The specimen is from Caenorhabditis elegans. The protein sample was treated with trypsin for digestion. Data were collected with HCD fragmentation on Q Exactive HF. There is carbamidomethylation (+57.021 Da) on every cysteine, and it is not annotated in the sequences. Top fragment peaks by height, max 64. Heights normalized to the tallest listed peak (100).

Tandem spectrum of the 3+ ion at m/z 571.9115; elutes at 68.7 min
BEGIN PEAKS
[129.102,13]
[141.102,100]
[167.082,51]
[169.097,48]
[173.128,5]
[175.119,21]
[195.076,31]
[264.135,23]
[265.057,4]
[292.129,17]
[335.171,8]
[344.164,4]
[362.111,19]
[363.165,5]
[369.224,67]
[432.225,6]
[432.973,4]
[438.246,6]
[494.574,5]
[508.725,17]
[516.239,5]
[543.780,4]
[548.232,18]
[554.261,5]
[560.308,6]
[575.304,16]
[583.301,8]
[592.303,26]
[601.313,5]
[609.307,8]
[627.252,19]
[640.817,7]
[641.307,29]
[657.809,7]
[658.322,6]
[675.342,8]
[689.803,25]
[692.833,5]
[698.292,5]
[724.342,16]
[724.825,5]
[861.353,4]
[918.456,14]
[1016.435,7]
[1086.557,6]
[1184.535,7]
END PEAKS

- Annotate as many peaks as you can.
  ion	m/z
y1	175.119
y3	369.224
y8	1016.435
y8^2	508.725
y10	1184.535
y14^3	548.232
b2	169.097
b6	627.252
b7	698.292
y4-H3PO4	438.246
y5-H3PO4	575.304
y8-H3PO4	918.456
y10-H3PO4	1086.557
y10-H3PO4^2	543.780
y11-H3PO4^2	592.303
y13-H3PO4^2	724.342
b4-H3PO4	335.171
b5-H3PO4	432.225
a2	141.102
internal-PS[Phospho]	265.057
internal-PVM[Oxidation]	344.164
internal-PPS[Phospho]	362.111
internal-PPAPVM[Oxidation]	609.307

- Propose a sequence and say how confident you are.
  APPS[Phospho]PPAPVM[Oxidation]HS[Phospho]PPR
Match confidence: firm, 99%